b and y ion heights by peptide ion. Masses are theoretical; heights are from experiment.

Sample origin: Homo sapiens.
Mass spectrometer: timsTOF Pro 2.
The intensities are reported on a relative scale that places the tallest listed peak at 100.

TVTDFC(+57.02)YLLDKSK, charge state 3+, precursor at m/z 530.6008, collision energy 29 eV
  ion 302.171: 77 b3
  ion 587.302: 73 y9 2+
  ion 590.351: 100 y5
  ion 644.816: 70 y10 2+
  ion 695.340: 66 y11 2+
  ion 703.435: 70 y6
  ion 724.297: 60 b6
  ion 866.498: 57 y7
  ion 1026.529: 52 y8
  ion 1173.597: 43 y9

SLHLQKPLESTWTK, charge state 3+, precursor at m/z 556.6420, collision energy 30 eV
  ion 201.123: 40 b2
  ion 338.182: 100 b3
  ion 376.185: 44 y6 2+
  ion 451.266: 47 b4
  ion 459.282: 7 b8 2+
  ion 481.253: 50 y8 2+
  ion 523.803: 52 b9 2+
  ion 535.287: 36 y4
  ion 545.301: 3 y9 2+
  ion 567.319: 56 b10 2+
  ion 579.325: 34 b5
  ion 609.330: 35 y10 2+
  ion 617.843: 44 b11 2+
  ion 622.320: 32 y5
  ion 665.872: 37 y11 2+
  ion 707.420: 28 b6
  ion 710.883: 30 b12 2+
  ion 734.401: 29 y12 2+
  ion 751.362: 22 y6
  ion 864.446: 14 y7
  ion 917.557: 24 b8
  ion 961.499: 45 y8
  ion 1089.594: 34 y9
  ion 1234.679: 16 b11

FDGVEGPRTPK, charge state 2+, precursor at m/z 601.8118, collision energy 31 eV
  ion 263.103: 13 b2
  ion 320.124: 60 b3
  ion 419.193: 72 b4
  ion 548.235: 35 b5
  ion 598.367: 47 y5
  ion 655.389: 70 y6
  ion 784.431: 100 y7
  ion 858.410: 48 b8
  ion 940.521: 26 y9
  ion 959.458: 47 b9
  ion 1055.548: 63 y10

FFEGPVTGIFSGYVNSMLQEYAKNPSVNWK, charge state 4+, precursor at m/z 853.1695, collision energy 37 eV
  ion 295.144: 100 b2
  ion 424.187: 49 b3
  ion 447.235: 39 y3
  ion 481.208: 59 b4
  ion 522.285: 73 y9 2+
  ion 578.261: 59 b5
  ion 603.817: 56 y10 2+
  ion 633.336: 48 y5
  ion 668.338: 54 y11 2+
  ion 677.329: 30 b6
  ion 730.388: 42 y6
  ion 778.377: 30 b7
  ion 788.910: 57 y13 2+
  ion 835.398: 49 b8
  ion 844.431: 42 y7
  ion 897.946: 63 y15 2+
  ion 948.483: 47 b9
  ion 954.967: 77 y16 2+
  ion 972.526: 20 y8
  ion 1004.501: 46 y17 2+
  ion 1043.563: 72 y9
  ion 1086.033: 91 y18 2+
  ion 1095.551: 30 b10
  ion 1114.544: 69 y19 2+
  ion 1158.060: 90 y20 2+
  ion 1206.627: 27 y10
  ion 1231.594: 50 y21 2+
  ion 1239.604: 37 b12
  ion 1288.136: 57 y22 2+
  ion 1335.669: 30 y11
  ion 1402.668: 51 b13
  ion 1463.728: 51 y12

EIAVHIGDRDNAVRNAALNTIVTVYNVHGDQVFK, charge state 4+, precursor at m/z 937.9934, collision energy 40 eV
  ion 294.181: 81 y2
  ion 393.250: 48 y3
  ion 415.711: 57 y7 2+
  ion 603.799: 61 y10 2+
  ion 653.333: 100 y11 2+
  ion 693.357: 62 y6
  ion 703.857: 63 y12 2+
  ion 773.908: 93 b14 2+
  ion 830.416: 50 y7
  ion 860.457: 67 y15 2+
  ion 901.966: 65 b17 2+
  ion 917.478: 59 y16 2+
  ion 929.484: 41 y8
  ion 1015.530: 43 b19 2+
  ion 1043.527: 90 y9
  ion 1206.590: 20 y10
  ion 1272.188: 43 b24 2+
  ion 1305.659: 63 y11
  ion 1410.741: 56 b26 2+
  ion 1457.768: 57 y26 2+
  ion 1460.275: 73 b27 2+
  ion 1505.775: 11 y13

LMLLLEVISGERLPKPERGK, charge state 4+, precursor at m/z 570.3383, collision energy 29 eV
  ion 245.132: 45 b2
  ion 245.143: 50 y4 2+
  ion 358.216: 50 b3
  ion 586.331: 76 y5
  ion 633.867: 54 y11 2+
  ion 677.383: 100 y12 2+
  ion 677.892: 68 b12 2+
  ion 713.427: 28 b6
  ion 733.926: 80 y13 2+
  ion 734.434: 88 b13 2+
  ion 783.460: 63 y14 2+
  ion 811.478: 14 y7
  ion 847.981: 67 y15 2+
  ion 904.523: 43 y16 2+
  ion 1017.607: 53 y18 2+

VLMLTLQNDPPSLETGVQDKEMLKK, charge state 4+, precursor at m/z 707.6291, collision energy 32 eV
  ion 344.200: 28 b3
  ion 457.284: 28 b4
  ion 519.332: 36 y4
  ion 558.332: 27 b5
  ion 588.326: 42 y10 2+
  ion 638.850: 79 y11 2+
  ion 648.375: 23 y5
  ion 671.416: 43 b6
  ion 703.371: 21 y12 2+
  ion 759.913: 42 y13 2+
  ion 776.470: 19 y6
  ion 799.475: 25 b7
  ion 803.429: 49 y14 2+
  ion 851.956: 100 y15 2+
  ion 891.497: 21 y7
  ion 900.482: 93 y16 2+
  ion 913.518: 20 b8
  ion 1015.017: 48 y18 2+
  ion 1019.555: 25 y8
  ion 1028.544: 36 b9
  ion 1079.046: 32 y19 2+
  ion 1135.589: 32 y20 2+

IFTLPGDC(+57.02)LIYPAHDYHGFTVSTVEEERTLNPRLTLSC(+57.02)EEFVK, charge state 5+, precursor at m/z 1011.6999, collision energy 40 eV
  ion 261.160: 30 b2
  ion 362.207: 48 b3
  ion 475.292: 100 b4
  ion 629.366: 32 b6
  ion 744.393: 50 b7
  ion 938.951: 91 b16 2+
  ion 1011.482: 6 y8

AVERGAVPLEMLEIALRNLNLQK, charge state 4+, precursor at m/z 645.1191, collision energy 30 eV
  ion 275.171: 43 y2
  ion 342.195: 35 b7 2+
  ion 390.722: 93 b8 2+
  ion 443.267: 32 y7 2+
  ion 511.785: 54 b10 2+
  ion 513.278: 15 b5
  ion 535.327: 52 y9 2+
  ion 577.305: 35 b11 2+
  ion 584.315: 53 b6
  ion 591.870: 37 y10 2+
  ion 615.382: 49 y5
  ion 656.391: 49 y11 2+
  ion 683.383: 100 b7
  ion 712.933: 36 y12 2+
  ion 778.453: 99 y13 2+
  ion 842.974: 50 y14 2+
  ion 885.526: 27 y7
  ion 893.520: 45 b9
  ion 899.516: 28 y15 2+
  ion 948.043: 50 y16 2+
  ion 1022.563: 27 b10
  ion 1069.648: 23 y9
  ion 1095.607: 3 b20 2+
  ion 1153.603: 19 b11
  ion 1253.712: 18 y22 2+

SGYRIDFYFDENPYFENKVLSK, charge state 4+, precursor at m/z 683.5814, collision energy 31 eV
  ion 234.145: 14 y2
  ion 346.672: 24 b6 2+
  ion 347.229: 18 y3
  ion 446.297: 26 y4
  ion 464.225: 13 b4
  ion 482.777: 22 y8 2+
  ion 501.738: 21 b8 2+
  ion 574.392: 21 y5
  ion 577.309: 19 b5
  ion 612.835: 61 y10 2+
  ion 632.785: 16 b10 2+
  ion 669.856: 14 y11 2+
  ion 688.435: 9 y6
  ion 692.336: 53 b6
  ion 734.378: 14 y12 2+
  ion 791.891: 53 y13 2+
  ion 817.478: 21 y7
  ion 839.405: 34 b7
  ion 865.425: 100 y14 2+
  ion 946.957: 15 y15 2+
  ion 964.546: 10 y8
  ion 1002.468: 28 b8
  ion 1020.491: 15 y16 2+
  ion 1127.609: 12 y9
  ion 1143.510: 10 b18 2+
  ion 1149.536: 8 b9
  ion 1193.045: 19 b19 2+
  ion 1224.662: 14 y10
  ion 1264.563: 22 b10
  ion 1338.705: 14 y11
  ion 1393.606: 12 b11
  ion 1582.775: 9 y13

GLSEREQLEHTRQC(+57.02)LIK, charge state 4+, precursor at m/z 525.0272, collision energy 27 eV
  ion 258.145: 56 b3
  ion 400.698: 30 b7 2+
  ion 459.763: 78 y7 2+
  ion 528.293: 100 y8 2+
  ion 592.814: 84 y9 2+
  ion 649.356: 73 y10 2+
  ion 661.370: 51 y5
  ion 672.331: 65 b6
  ion 713.385: 49 y11 2+
  ion 777.906: 80 y12 2+
  ion 800.390: 48 b7
  ion 817.471: 25 y6
  ion 1055.578: 43 y8